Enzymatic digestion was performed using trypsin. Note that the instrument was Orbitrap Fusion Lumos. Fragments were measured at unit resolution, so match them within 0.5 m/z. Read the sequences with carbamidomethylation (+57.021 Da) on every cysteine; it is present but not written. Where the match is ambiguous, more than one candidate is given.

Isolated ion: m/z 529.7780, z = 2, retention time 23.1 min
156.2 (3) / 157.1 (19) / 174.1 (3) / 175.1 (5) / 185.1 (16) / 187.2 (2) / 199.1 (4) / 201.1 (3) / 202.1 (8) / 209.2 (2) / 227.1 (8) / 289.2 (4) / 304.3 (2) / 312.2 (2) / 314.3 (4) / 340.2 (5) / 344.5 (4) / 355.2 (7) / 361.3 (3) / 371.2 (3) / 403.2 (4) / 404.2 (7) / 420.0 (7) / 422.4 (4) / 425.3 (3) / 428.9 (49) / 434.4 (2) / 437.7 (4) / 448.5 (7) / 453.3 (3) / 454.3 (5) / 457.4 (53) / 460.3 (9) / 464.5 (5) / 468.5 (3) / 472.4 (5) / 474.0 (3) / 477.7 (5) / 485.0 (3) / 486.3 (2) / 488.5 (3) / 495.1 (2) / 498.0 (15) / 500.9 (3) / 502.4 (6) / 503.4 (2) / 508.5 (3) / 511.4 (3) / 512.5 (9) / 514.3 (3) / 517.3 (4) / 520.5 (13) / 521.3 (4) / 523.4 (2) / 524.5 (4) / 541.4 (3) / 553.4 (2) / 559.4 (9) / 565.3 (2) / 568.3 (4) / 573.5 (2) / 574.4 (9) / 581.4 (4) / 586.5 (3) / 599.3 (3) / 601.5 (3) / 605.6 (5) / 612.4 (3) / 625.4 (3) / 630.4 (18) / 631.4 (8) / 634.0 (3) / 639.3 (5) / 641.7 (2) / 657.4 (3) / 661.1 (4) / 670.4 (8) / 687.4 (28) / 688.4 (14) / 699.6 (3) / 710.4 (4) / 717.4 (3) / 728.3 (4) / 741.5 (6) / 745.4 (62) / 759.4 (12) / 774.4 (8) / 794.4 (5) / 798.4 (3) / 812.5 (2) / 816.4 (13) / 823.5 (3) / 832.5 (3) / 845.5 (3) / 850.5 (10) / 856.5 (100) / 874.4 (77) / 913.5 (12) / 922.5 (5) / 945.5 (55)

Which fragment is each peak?
289.2  y3
404.2  y4
517.3  y5
574.4  y6
688.4  y8
745.4  y9
874.4  y10
945.5  y11
185.1  b2
314.3  b3
371.2  b4
670.4  y8-H2O
428.9  y10-H2O++
823.5  b10-H2O
157.1  a2

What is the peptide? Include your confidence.
IAEGGGGLDAAK
Confidence in the match: 99%

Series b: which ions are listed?
b2, b3 and b4.

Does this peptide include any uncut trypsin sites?
No missed cleavages.

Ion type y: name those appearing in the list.
y3, y4, y5, y6, y8, y9, y10 and y11.

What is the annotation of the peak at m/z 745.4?
The peak at m/z 745.4 is the ion y9, which here means the last 9 residues (GGGGLDAAK), charge 1+.